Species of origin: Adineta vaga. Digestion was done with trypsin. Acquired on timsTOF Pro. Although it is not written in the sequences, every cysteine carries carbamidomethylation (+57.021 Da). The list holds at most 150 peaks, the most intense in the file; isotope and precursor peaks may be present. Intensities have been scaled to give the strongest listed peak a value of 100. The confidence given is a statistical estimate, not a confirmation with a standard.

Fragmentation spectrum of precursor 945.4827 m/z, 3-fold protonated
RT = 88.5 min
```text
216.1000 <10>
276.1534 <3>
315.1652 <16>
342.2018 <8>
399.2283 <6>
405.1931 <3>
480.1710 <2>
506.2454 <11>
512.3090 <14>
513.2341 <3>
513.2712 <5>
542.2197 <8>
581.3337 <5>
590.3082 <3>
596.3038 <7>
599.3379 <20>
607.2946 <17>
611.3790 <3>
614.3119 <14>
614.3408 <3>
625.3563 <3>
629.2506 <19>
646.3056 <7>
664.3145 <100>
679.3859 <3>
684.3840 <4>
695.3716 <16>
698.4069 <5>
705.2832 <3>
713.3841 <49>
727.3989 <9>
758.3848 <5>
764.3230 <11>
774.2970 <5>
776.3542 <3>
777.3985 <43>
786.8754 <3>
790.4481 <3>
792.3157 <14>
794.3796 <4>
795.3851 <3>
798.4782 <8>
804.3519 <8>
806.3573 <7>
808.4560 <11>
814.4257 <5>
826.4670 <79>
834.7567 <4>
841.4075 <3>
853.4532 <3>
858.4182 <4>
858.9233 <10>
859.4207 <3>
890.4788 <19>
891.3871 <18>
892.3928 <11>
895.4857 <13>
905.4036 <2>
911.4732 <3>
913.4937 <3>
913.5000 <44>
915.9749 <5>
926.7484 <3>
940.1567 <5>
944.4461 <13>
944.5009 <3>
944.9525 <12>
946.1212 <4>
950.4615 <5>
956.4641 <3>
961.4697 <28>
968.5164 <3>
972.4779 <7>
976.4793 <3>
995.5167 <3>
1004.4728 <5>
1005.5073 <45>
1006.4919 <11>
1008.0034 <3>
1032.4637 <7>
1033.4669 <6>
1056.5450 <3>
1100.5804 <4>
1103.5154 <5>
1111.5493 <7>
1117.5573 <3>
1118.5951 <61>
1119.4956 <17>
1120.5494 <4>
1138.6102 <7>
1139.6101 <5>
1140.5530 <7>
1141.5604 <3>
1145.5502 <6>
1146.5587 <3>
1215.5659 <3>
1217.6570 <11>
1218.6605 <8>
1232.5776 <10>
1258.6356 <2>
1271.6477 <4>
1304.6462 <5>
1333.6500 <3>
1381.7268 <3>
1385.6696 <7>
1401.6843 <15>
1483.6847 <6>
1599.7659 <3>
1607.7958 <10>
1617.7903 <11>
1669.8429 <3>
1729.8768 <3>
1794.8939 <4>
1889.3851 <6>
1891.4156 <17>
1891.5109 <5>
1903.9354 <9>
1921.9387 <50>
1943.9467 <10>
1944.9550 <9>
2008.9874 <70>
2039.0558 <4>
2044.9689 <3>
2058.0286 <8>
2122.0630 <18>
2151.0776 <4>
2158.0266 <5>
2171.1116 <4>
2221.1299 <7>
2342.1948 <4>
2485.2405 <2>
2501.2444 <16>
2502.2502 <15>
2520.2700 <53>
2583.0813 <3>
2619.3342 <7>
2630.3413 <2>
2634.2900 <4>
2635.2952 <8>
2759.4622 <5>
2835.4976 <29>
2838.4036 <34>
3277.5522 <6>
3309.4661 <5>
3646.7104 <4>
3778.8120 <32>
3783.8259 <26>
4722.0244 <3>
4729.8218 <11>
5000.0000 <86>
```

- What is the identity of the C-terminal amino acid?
  The residue is lysine (K).

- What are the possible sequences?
  SQVPTTVISPQSNDYVLDLLGTTEEK
Match confidence: 0.99

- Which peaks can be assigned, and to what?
  y2 at 276.15, y3 at 405.19, y4 at 506.25, y5 at 607.29, y6 at 664.31, y7 at 777.40, y8 at 890.48, y9 at 1005.51, y10 at 1118.60, y11 at 1217.66, y17 at 1921.94, y17(2+) at 961.47, y18 at 2008.99, y19 at 2122.06, y20 at 2221.13, y23 at 2520.27, y24 at 2619.33, b2 at 216.10, b3 at 315.17, b5 at 513.27, b6 at 614.31, b7 at 713.38, b8 at 826.47, b9 at 913.50, b11 at 1138.61, b15 at 1617.79, b19 at 2058.03, b20 at 2171.11, y6-H2O at 646.31, y10-H2O at 1100.58, y17-H2O at 1903.94, b6-H2O at 596.30, b7-H2O at 695.37, b8-H2O at 808.46, b9-H2O at 895.49, b15-H2O at 1599.77, internal LDL at 342.20, internal SNDY at 480.17, internal PTTVI at 512.31, internal PQSND at 542.22, internal PTTVIS at 599.34, internal PQSNDY at 705.28, b11 iso1 at 1139.61, y11 iso1 at 1218.66

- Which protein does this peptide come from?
  Coiled-coil domain-containing protein 151 (EDS130_LOCUS13410, A0A814A8K1, Adineta ricciae), residues 441 to 466 (shared; other genes: 1).

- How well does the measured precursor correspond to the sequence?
  Theory gives m/z 945.4817; the error is then +1.0 ppm.